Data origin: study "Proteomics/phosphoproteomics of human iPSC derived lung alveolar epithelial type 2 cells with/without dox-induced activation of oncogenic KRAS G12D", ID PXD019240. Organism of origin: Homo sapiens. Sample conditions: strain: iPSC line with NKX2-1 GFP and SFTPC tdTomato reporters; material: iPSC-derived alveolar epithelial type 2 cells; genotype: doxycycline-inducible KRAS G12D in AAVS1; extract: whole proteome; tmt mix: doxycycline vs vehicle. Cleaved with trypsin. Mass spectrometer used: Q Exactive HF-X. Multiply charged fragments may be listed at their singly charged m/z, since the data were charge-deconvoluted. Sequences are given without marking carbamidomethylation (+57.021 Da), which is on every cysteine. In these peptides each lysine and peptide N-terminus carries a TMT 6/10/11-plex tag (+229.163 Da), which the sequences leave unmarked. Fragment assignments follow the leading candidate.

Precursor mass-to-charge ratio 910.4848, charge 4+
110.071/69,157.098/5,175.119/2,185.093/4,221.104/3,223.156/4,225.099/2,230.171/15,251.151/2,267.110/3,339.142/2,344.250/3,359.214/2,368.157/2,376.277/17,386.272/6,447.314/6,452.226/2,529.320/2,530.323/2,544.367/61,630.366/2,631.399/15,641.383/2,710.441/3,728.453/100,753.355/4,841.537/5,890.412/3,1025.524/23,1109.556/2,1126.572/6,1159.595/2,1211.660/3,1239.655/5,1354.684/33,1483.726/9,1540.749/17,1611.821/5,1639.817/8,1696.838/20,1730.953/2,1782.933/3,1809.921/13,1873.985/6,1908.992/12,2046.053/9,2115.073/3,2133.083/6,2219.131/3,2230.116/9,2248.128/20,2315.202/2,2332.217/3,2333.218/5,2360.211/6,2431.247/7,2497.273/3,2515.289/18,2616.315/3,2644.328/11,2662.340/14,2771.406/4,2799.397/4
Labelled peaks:
110.071 → H immonium
157.098 → internal GV
185.093 → internal PS
223.156 → internal HI-CO
225.099 → internal HS
230.171 → tag ion
251.151 → internal HI
267.110 → internal EH
339.142 → internal HSN
368.157 → internal TEH
376.277 → y1
386.272 → b1
447.314 → y2
452.226 → internal HSNI
544.367 → y3
631.399 → y4
710.441 → y5-H2O
728.453 → y5
841.537 → y6
1025.524 → b7
1126.572 → b8
1211.660 → a9
1239.655 → b9
1354.684 → b10
1483.726 → b11
1540.749 → b12
1611.821 → a13
1639.817 → b13
1696.838 → b14
1730.953 → y14
1809.921 → b15
1908.992 → b16
2046.053 → b17
2115.073 → b18-H2O
2133.083 → b18
2230.116 → b19-NH3
2332.217 → a20
2333.218 → a20 M+1
2360.211 → b20
2431.247 → b21
2515.289 → b22-NH3
2644.328 → b23-NH3
Match: RPTPNDDTLDEGVGLVHSNIATEHIPSPAK
Match probability: 99%
Other possibilities: none found
Chemical formula: C152[13C]8H258N42[15N]2O52 | Calculated monoisotopic mass: 3637.9106 Da | From protein: Hydroxymethylglutaryl-CoA synthase, cytoplasmic (HMGCS1, Q01581) | Protein positions: 469-498 | Taxon: Homo sapiens | Residues whose order the peaks leave open: P2-D7, N19-I20, T22-H24